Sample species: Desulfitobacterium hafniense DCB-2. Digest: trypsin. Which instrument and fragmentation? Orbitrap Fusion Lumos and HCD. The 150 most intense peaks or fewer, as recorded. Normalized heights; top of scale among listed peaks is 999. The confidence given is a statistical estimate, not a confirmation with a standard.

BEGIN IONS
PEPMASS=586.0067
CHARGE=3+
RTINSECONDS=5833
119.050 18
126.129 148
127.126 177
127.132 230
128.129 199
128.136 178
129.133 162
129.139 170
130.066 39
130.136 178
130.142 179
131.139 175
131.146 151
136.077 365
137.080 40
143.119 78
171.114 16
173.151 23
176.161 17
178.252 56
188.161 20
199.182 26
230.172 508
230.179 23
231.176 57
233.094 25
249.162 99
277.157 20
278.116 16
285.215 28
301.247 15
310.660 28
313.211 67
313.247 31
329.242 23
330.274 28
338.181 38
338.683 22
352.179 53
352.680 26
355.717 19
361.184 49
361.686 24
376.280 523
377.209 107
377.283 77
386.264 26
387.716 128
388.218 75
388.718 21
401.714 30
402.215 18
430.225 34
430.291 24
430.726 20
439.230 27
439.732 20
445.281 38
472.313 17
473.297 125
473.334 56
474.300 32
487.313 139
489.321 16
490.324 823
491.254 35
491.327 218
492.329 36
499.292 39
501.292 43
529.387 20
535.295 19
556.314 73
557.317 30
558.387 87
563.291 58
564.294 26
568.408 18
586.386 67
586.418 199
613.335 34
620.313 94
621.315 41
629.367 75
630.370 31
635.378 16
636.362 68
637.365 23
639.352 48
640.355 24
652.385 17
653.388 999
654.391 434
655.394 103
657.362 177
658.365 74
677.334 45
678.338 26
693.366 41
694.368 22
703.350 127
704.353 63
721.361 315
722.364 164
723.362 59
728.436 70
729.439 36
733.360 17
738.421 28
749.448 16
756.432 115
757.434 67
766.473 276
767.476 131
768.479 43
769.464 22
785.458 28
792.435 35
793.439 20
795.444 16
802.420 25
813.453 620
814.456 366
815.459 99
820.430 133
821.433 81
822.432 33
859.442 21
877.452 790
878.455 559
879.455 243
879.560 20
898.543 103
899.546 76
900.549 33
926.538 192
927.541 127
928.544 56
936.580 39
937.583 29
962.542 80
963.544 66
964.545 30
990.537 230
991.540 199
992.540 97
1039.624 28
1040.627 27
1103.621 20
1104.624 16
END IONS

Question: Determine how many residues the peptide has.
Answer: Length: 11 residues.

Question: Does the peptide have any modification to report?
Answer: Yes. Reportable: a TMT 6/10/11-plex tag on the N-terminus, oxidation on M1 and a TMT 6/10/11-plex tag on K11.

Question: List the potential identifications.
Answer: [TMT6plex]-M[Oxidation]WGTVGIIYNK[TMT6plex]
Probability: 98%
Also possible: none close

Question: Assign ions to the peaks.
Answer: 126.129 = tag reporter, 127.126 = tag reporter, 127.132 = tag reporter, 128.129 = tag reporter, 128.136 = tag reporter, 129.133 = tag reporter, 129.139 = tag reporter, 130.136 = tag reporter, 130.142 = tag reporter, 131.139 = tag reporter, 131.146 = tag reporter, 136.077 = imm Y, 137.080 = imm Y M+1, 143.119 = int GI-CO, 171.114 = int GI, 230.172 = tag ion, 231.176 = tag ion M+1, 249.162 = int IY-CO, 277.157 = int IY, 278.116 = int YN, 376.280 = y1, 377.209 = b1, 377.283 = y1 M+1, 472.313 = y2-H2O, 473.297 = y2-NH3, 474.300 = y2-NH3 M+1, 490.324 = y2, 491.327 = y2 M+1, 492.329 = y2 M+2, 499.292 = b2-CH4SO, 535.295 = a2, 556.314 = b3-CH4SO, 557.317 = b3-CH4SO M+1, 563.291 = b2, 564.294 = b2 M+1, 620.313 = b3, 621.315 = b3 M+1, 635.378 = y3-H2O, 636.362 = y3-NH3, 637.365 = y3-NH3 M+1, 653.388 = y3, 654.391 = y3 M+1, 655.394 = y3 M+2, 657.362 = b4-CH4SO, 658.365 = b4-CH4SO M+1, 693.366 = a4, 694.368 = a4 M+1, 703.350 = b4-H2O, 704.353 = b4-H2O M+1, 721.361 = b4, 722.364 = b4 M+1, 723.362 = b4 M+2, 749.448 = y4-NH3, 756.432 = b5-CH4SO, 757.434 = b5-CH4SO M+1, 766.473 = y4, 767.476 = y4 M+1, 768.479 = y4 M+2, 792.435 = a5, 793.439 = a5 M+1, 802.420 = b5-H2O, 813.453 = b6-CH4SO, 814.456 = b6-CH4SO M+1, 815.459 = b6-CH4SO M+2, 820.430 = b5, 821.433 = b5 M+1, 822.432 = b5 M+2, 859.442 = b6-H2O, 877.452 = b6, 878.455 = b6 M+1, 879.455 = b6 M+2, 879.560 = y5, 926.538 = b7-CH4SO, 927.541 = b7-CH4SO M+1, 928.544 = b7-CH4SO M+2, 936.580 = y6, 937.583 = y6 M+1, 962.542 = a7, 963.544 = a7 M+1, 964.545 = a7 M+2, 990.537 = b7, 991.540 = b7 M+1, 992.540 = b7 M+2, 1039.624 = b8-CH4SO, 1040.627 = b8-CH4SO M+1, 1103.621 = b8, 1104.624 = b8 M+1